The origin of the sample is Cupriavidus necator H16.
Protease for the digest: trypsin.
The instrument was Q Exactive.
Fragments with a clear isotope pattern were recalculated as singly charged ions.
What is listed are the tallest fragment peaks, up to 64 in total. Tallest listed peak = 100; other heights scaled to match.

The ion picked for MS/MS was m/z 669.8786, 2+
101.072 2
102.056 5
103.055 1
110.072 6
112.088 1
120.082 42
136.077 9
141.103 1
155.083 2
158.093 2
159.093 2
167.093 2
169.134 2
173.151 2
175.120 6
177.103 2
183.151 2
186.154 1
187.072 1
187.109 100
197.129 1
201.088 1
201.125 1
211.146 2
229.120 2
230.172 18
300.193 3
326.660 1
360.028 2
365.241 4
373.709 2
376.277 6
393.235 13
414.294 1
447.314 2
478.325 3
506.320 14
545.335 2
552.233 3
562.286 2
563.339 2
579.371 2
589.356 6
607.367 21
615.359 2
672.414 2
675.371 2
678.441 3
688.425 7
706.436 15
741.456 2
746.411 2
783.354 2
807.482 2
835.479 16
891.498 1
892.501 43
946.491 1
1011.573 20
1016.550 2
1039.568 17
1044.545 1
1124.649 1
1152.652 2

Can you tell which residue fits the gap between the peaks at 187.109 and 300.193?
The match is leucine or isoleucine (L/I): gap 113.084, residue mass 113.084.

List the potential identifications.
[TMT6plex]-YLTVEGFLPA
Est. probability: 0.99

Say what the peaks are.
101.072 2 none
102.056 5 Imm-E
103.055 1 none
110.072 6 none
112.088 1 none
120.082 42 Imm-F
136.077 9 Imm-Y
141.103 1 none
155.083 2 none
158.093 2 none
159.093 2 none
167.093 2 none
169.134 2 none
173.151 2 none
175.120 6 none
177.103 2 none
183.151 2 internal LP-CO
186.154 1 none
187.072 1 internal EG
187.109 100 y2
197.129 1 none
201.088 1 none
201.125 1 internal TV
211.146 2 internal LP
229.120 2 internal VE
230.172 18 tag ion
300.193 3 y3
326.660 1 none
360.028 2 none
365.241 4 a1
373.709 2 none
376.277 6 none
393.235 13 b1
414.294 1 none
447.314 2 none
478.325 3 a2
506.320 14 b2
545.335 2 none
552.233 3 none
562.286 2 none
563.339 2 none
579.371 2 a3
589.356 6 b3-H2O
607.367 21 b3
615.359 2 none
672.414 2 none
675.371 2 none
678.441 3 a4
688.425 7 b4-H2O
706.436 15 b4
741.456 2 none
746.411 2 none
783.354 2 none
807.482 2 a5
835.479 16 b5
891.498 1 none
892.501 43 b6
946.491 1 none
1011.573 20 a7
1016.550 2 none
1039.568 17 b7
1044.545 1 none
1124.649 1 none
1152.652 2 b8

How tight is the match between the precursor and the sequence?
The computed m/z is 669.8790; the error is therefore -0.6 ppm.

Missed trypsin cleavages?
Missed sites: 0.

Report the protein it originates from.
Cysteine synthase (cysK4, Q0JYL4), residues 296 to 305.